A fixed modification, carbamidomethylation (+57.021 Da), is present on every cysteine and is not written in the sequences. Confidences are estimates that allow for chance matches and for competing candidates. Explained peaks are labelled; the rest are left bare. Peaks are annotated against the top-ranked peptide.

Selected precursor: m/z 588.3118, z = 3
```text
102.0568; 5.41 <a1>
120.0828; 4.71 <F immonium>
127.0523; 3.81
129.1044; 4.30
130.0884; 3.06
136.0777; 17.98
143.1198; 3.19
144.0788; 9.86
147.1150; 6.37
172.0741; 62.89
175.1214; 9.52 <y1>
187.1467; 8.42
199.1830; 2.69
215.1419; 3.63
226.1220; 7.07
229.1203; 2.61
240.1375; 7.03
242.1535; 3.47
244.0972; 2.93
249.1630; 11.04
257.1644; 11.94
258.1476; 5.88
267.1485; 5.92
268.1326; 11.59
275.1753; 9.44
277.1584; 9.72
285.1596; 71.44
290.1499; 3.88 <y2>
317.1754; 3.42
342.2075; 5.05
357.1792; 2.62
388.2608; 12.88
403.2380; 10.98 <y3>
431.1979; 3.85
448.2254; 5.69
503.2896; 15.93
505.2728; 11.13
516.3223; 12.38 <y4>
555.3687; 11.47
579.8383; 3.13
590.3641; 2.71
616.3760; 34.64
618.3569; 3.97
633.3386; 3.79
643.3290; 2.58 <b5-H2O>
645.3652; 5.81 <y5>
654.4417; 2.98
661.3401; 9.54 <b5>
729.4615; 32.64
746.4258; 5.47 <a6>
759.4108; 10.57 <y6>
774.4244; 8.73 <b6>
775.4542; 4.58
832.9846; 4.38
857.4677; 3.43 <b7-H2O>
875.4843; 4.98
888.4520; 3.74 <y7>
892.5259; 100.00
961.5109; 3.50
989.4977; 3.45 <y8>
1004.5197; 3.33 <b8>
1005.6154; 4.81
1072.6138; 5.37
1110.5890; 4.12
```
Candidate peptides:
* EDRFLLTENELLDR: 90%
Monoisotopic mass: 1761.8897 Da
Precursor mass error: +13.5 ppm
Matched intensity: 15%
Bond coverage: 9 of 13
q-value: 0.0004
Protein: ATP-dependent zinc metalloprotease FtsH (ftsH, A0A1D2KGM4)
Location: 472-485
Protein's organism: Brochothrix thermosphacta
Residues the ladder does not order: E1-L5
Another precursor seems to contribute: NGIYIIDLQK (2+, m/z 588.84): y1 (147.1150); b2 (172.0741); y2 (275.1753); b3 (285.1596); y3 (388.2608); b4 (448.2254); y4 (503.2896); y5 (616.3760); y6 (729.4615); y7 (892.5259); y8 (1005.6154)

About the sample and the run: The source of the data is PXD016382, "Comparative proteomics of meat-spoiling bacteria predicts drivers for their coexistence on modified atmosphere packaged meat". Recorded for this sample: material: bacterial cells; medium: meat simulation medium; time: exponential growth phase. Digestion enzyme: trypsin. Tandem mass spectra were obtained on Q Exactive HF-X by means of HCD fragmentation.